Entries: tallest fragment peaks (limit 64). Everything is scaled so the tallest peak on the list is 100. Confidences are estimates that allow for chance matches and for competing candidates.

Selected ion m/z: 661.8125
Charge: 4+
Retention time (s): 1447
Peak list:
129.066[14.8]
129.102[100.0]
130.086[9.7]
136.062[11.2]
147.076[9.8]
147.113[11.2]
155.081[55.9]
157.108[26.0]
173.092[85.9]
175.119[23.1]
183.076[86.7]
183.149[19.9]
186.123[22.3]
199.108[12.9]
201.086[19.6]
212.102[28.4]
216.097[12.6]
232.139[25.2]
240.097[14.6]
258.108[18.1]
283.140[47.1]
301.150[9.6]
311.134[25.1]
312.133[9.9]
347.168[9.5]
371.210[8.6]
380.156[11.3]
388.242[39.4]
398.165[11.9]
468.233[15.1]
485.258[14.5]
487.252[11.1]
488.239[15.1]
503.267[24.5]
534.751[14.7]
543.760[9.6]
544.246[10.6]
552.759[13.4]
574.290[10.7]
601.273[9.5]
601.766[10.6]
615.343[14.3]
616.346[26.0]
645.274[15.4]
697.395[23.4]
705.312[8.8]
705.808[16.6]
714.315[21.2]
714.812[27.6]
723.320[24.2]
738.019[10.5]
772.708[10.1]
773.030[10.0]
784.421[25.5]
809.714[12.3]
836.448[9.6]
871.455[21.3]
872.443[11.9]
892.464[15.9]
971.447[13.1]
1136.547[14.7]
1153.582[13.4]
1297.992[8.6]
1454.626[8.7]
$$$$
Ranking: {"EAGASSSDRKPIPEDEGGSRDDRGR": 0.90}
Mods: none
Elemental formula: C103H170N38O44
Monoisotopic mass: 2643.2233 Da
Precursor mass error: -0.9 ppm
Cleavages seen: 11 of 24
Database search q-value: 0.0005
Stretches of unproven order: E1-A2, S5-P11, P13-D15, G17-D21
Fragment annotation: 175.119 -> y1 | 232.139 -> y2 | 388.242 -> y3 | 130.086 -> y3+++ | 503.267 -> y4 | 488.239 -> y9++ | 552.759 -> y10++ | 723.320 -> y13++ | 772.708 -> y21+++ | 201.086 -> b2 | 258.108 -> b3 | 543.760 -> b11++ | 157.108 -> y1-H2O | 371.210 -> y3-NH3 | 485.258 -> y4-H2O | 601.273 -> y5-NH3 | 544.246 -> y10-NH3++ | 714.315 -> y13-H2O++ | 714.812 -> y13-NH3++ | 183.076 -> b2-H2O | 240.097 -> b3-H2O | 311.134 -> b4-H2O | 398.165 -> b5-H2O | 971.447 -> b10-H2O | 534.751 -> b11-H2O++ | 173.092 -> a2 | 129.066 -> AG internal | 216.097 -> GAS internal

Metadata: Recorded for this sample: material: conidial surface peptides (trypsin shaving); medium: potato dextrose agar. Proteins were subjected to digestion with trypsin. Source instrument: Q Exactive HF.